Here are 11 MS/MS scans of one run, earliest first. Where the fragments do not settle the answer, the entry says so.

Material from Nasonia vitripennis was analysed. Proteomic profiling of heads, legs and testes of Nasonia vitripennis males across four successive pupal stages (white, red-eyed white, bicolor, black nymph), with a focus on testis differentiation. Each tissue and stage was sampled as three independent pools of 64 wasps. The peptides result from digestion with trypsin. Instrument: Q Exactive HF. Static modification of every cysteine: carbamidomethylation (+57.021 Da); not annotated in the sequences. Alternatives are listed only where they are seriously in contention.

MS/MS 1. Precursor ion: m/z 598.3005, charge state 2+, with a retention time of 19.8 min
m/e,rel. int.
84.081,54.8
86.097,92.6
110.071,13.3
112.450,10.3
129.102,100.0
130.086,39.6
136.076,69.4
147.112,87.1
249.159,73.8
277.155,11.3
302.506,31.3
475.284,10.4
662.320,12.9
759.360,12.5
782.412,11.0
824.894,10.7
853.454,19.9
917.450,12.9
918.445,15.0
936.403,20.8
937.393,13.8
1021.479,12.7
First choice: unidentified
Precursor neutral mass: 1194.586 Da

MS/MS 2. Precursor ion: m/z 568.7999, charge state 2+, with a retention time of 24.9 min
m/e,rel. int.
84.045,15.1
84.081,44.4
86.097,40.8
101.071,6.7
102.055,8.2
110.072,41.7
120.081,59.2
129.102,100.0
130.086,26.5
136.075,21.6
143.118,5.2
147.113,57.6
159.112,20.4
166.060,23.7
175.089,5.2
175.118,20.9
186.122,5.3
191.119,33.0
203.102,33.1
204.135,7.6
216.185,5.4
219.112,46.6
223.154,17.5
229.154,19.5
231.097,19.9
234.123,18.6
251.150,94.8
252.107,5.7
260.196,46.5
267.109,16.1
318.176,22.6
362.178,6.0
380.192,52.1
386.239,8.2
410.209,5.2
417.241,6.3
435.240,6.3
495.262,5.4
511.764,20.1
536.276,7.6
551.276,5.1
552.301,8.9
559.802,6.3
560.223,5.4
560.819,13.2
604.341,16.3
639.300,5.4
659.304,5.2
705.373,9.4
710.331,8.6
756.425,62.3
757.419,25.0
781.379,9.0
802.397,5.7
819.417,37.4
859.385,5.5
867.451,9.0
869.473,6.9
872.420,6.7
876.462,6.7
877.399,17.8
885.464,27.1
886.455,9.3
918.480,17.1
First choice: no reliable match
Precursor neutral mass: 1135.585 Da

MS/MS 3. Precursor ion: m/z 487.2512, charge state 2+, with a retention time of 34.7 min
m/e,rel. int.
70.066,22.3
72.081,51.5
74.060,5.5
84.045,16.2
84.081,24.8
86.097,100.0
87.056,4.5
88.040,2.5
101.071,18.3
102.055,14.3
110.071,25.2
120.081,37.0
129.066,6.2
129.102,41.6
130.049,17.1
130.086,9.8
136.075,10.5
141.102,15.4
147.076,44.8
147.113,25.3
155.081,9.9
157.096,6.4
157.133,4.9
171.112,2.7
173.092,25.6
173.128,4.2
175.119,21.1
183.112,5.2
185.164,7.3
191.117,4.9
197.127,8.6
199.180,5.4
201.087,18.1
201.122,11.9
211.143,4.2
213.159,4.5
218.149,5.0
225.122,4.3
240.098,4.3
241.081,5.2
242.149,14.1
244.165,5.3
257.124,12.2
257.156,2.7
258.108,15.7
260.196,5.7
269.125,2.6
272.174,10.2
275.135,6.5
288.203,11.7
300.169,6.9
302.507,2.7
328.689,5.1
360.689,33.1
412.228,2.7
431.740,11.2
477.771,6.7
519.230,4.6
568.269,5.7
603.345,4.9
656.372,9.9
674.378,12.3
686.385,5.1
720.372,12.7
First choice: AEANTVLQQ
Chance of being right: 0.35
Precursor neutral mass: 972.488 Da
Ion assignments: 147.076: y1, 275.135: y2, 201.087: b2, 129.066: y1-H2O, 130.049: y1-NH3, 257.124: y2-H2O, 258.108: y2-NH3, 568.269: b6-H2O, 173.092: a2, 72.081: imm V, 74.060: imm T, 84.045: imm E-H2O, 86.097: imm L/I, 87.056: imm N, 101.071: imm Q, 102.055: imm E

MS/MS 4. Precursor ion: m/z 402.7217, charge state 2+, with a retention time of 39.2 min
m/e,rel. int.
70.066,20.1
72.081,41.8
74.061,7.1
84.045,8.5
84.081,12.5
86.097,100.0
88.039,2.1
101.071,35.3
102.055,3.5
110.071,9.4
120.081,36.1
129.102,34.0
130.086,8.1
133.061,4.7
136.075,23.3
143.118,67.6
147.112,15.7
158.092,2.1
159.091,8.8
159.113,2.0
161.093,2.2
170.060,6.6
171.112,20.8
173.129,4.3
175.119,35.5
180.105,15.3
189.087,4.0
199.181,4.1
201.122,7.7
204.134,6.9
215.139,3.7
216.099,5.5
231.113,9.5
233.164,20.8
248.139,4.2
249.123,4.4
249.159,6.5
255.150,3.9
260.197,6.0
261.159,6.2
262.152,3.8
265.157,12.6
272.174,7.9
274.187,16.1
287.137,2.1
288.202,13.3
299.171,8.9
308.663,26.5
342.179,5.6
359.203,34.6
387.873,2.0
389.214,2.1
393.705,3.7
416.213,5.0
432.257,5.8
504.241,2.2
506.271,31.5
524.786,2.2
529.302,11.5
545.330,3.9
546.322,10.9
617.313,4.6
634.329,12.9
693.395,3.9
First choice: KM[Oxidation]IGSPR
Chance of being right: 0.35
Precursor neutral mass: 803.429 Da
Ion assignments: 175.119: y1, 272.174: y2, 359.203: y3, 529.302: y5, 265.157: y5++, 389.214: b3, 158.092: y1-NH3, 255.150: y2-NH3, 342.179: y3-NH3, 248.139: a2, 70.066: imm P, 84.081: imm K-NH3, 86.097: imm L/I

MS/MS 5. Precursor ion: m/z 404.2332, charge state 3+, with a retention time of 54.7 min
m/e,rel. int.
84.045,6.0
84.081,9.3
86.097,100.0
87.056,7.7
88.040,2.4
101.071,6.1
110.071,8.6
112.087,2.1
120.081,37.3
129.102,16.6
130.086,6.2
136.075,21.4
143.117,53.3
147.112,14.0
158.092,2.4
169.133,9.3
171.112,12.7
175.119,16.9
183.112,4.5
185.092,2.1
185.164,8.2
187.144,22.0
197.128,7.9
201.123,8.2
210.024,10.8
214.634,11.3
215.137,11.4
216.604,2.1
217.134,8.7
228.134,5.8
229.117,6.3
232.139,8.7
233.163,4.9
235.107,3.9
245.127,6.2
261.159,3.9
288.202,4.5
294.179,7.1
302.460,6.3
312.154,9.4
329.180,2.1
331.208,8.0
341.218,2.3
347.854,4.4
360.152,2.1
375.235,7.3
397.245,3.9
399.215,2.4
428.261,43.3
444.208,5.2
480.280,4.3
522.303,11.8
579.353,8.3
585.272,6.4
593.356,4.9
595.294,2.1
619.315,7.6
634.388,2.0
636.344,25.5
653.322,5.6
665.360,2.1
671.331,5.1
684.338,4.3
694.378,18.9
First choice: none found
Precursor neutral mass: 1209.678 Da

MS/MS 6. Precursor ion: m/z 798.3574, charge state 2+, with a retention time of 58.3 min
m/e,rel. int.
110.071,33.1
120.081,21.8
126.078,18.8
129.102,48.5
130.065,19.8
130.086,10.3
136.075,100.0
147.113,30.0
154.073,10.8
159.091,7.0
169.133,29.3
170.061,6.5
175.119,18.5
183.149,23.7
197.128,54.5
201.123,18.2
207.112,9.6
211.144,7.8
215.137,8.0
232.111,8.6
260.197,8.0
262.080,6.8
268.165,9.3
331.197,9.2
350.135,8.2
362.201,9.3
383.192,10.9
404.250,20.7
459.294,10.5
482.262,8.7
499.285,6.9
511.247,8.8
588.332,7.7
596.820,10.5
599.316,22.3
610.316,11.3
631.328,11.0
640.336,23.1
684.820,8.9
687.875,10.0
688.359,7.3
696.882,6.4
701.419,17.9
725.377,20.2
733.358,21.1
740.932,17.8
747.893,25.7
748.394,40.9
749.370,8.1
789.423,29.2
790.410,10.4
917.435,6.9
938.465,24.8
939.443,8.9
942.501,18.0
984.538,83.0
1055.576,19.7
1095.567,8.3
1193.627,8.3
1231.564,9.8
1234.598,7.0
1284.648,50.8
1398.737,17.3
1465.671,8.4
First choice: no peptide assigned
Precursor neutral mass: 1594.700 Da

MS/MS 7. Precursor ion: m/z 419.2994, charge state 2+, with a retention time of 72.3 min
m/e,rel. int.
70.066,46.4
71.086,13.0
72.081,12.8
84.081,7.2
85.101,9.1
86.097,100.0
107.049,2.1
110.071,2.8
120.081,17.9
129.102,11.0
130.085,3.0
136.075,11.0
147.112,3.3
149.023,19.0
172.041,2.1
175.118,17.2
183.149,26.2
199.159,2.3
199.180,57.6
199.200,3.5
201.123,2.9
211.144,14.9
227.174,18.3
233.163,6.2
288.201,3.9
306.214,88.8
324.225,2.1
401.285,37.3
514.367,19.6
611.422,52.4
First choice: LLPLIIR
Chance of being right: 0.65
Not ruled out: IIPILLR 0.15
The I/L forms fit the peaks equally well.
Precursor neutral mass: 836.584 Da
Ion assignments (best match): 175.118: y1, 288.201: y2, 401.285: y3, 514.367: y4, 611.422: y5, 306.214: y5++, 227.174: b2, 324.225: b3, 199.180: a2, 183.149: internal-LP-CO, 211.144: internal-LP, 70.066: imm P, 86.097: imm L/I

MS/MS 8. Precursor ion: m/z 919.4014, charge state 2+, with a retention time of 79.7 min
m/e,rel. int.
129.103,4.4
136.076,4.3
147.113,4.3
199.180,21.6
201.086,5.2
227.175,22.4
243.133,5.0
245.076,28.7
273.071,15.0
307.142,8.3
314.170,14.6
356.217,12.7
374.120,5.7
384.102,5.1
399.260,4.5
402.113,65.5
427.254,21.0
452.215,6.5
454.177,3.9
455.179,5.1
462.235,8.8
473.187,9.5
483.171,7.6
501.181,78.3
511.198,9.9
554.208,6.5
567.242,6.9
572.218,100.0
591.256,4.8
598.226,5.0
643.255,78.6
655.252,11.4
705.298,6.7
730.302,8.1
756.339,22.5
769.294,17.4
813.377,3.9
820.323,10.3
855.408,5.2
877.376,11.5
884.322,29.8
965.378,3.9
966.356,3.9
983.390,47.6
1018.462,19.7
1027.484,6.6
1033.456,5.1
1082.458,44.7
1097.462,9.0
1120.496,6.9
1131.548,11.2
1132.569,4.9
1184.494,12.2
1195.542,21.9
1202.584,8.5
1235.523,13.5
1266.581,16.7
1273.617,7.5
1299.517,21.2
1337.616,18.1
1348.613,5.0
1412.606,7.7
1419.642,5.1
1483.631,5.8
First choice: none found
Precursor neutral mass: 1836.788 Da
Some peaks fit a peptide that may have been co-isolated: ILEAIDSGYFYDTM[Oxidation]GK (2+), giving 147.113: y1, 227.175: b2, 356.217: b3, 427.254: b4, 452.215: y4, 567.242: y5, 877.376: y7, 1097.462: y9, 1184.494: y10, 1299.517: y11, 1412.606: y12, 1483.631: y13

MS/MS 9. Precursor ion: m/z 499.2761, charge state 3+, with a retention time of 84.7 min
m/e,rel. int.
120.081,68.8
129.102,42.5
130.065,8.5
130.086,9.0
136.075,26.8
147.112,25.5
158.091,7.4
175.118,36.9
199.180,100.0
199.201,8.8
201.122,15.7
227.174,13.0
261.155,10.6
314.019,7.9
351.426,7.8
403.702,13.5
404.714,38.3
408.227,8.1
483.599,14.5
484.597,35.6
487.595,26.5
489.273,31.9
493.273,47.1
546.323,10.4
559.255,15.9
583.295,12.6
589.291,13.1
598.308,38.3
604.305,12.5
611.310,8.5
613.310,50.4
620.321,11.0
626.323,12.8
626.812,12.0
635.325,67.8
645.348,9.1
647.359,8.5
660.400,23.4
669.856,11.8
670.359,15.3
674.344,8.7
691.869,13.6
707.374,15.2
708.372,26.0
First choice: no confident match
Precursor neutral mass: 1494.806 Da

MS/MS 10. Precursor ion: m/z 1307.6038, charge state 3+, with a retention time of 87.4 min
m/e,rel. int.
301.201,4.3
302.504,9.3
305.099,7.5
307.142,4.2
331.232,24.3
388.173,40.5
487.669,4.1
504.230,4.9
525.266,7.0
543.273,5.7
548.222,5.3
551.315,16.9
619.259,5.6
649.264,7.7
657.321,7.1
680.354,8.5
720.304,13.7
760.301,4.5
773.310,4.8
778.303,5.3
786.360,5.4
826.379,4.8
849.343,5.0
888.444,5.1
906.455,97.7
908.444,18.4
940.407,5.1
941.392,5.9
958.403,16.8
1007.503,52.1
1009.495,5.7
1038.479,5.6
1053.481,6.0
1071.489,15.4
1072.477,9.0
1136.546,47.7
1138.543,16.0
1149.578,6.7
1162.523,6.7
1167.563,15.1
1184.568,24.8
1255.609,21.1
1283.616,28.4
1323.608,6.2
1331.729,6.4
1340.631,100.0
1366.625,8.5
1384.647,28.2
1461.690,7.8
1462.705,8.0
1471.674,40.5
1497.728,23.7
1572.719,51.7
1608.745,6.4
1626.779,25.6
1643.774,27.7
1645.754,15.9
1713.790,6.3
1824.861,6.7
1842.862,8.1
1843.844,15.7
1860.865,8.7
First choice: no peptide assigned
Precursor neutral mass: 3919.790 Da

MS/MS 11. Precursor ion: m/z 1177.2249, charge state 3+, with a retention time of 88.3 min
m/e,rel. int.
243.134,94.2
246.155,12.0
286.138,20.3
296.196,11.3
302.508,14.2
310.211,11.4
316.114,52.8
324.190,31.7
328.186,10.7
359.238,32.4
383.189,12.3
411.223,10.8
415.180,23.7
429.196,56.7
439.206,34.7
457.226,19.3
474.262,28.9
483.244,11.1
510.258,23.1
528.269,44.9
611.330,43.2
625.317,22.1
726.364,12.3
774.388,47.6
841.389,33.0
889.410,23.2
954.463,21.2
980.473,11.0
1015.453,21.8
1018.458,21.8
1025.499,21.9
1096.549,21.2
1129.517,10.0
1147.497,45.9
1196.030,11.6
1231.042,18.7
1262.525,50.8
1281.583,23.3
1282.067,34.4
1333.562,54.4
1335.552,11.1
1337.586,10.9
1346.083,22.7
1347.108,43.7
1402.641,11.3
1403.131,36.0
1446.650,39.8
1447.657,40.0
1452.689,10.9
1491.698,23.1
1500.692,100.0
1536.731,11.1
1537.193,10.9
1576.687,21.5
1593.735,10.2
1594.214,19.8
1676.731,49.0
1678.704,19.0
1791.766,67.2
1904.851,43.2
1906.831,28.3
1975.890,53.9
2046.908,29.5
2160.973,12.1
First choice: not identified
Precursor neutral mass: 3528.653 Da